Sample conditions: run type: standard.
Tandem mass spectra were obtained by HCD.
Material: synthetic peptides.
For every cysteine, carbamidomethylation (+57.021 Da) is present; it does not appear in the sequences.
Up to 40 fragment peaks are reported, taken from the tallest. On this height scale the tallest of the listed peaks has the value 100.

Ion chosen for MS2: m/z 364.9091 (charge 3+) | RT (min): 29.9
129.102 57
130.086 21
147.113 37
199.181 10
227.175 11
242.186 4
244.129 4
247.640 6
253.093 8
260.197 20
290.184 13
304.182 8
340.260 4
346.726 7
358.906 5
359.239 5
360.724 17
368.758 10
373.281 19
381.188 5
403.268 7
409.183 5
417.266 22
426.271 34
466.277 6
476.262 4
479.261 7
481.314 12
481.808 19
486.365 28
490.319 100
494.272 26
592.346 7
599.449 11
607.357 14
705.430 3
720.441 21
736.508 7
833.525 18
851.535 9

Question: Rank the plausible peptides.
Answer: IKDHLLLIK (prob. 0.99)

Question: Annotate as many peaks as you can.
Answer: {"490.319": "y8²⁺", "129.102": "y1-H2O", "147.113": "y1", "426.271": "y7²⁺", "486.365": "y4", "494.272": "b4", "417.266": "b7²⁺", "130.086": "y1-NH3", "720.441": "b6", "260.197": "y2", "373.281": "y3", "481.808": "y8-NH3²⁺", "833.525": "b7", "360.724": "b6²⁺", "607.357": "b5", "481.314": "y8-H2O²⁺", "599.449": "y5", "227.175": "LL internal", "368.758": "y6²⁺", "199.181": "LL-CO internal", "851.535": "y7", "253.093": "DH internal", "304.182": "b5²⁺", "736.508": "y6", "479.261": "DHLL internal", "247.640": "b4²⁺", "466.277": "a4", "359.239": "parent-H2O³⁺ iso1", "381.188": "KDH internal", "358.906": "parent-H2O³⁺", "340.260": "LLL internal", "476.262": "b4-H2O", "242.186": "b2", "244.129": "KD internal"}

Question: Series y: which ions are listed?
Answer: y1, y2, y3, y4, y5, y6, y7 and y8.

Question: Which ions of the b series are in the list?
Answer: b2, b4, b5, b6 and b7.

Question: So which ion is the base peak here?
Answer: Ion y8²⁺ is the peak at m/z 490.319: the last 8 residues (KDHLLLIK), charge 2+.

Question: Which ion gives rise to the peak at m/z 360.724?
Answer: Ion b6²⁺ is the peak at m/z 360.724: the first 6 residues (IKDHLL), charge 2+.